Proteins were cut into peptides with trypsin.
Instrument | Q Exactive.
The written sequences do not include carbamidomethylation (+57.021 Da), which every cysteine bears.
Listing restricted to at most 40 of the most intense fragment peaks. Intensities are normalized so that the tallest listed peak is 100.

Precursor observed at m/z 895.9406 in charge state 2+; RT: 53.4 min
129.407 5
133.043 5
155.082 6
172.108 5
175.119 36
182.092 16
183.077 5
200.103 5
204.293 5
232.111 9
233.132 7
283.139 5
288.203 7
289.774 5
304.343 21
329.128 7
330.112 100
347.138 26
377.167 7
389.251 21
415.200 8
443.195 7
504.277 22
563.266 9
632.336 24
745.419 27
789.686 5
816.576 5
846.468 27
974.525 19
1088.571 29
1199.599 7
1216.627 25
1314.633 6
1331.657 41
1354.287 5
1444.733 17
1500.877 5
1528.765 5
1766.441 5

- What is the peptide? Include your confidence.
  QAM(+15.99)IDQNQTLQDTIR
Match probability: 0.99
Lower-ranked matches: -

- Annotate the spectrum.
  [(330.112, "b3-NH3"), (1331.657, "y11"), (175.119, "y1"), (1088.571, "y9"), (745.419, "y6"), (846.468, "y7"), (347.138, "b3"), (1216.627, "y10"), (632.336, "y5"), (504.277, "y4"), (389.251, "y3"), (974.525, "y8"), (1444.733, "y12"), (182.092, "b2-H2O"), (1199.599, "y10-NH3"), (329.128, "b3-H2O"), (443.195, "b4-NH3"), (288.203, "y2"), (1314.633, "y11-NH3"), (283.139, "b3-CH4SO"), (183.077, "b2-NH3"), (172.108, "a2"), (200.103, "b2")]

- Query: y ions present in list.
  y1, y2, y3, y4, y5, y6, y7, y8, y9, y10, y11 and y12.

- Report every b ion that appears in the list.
  b2 and b3.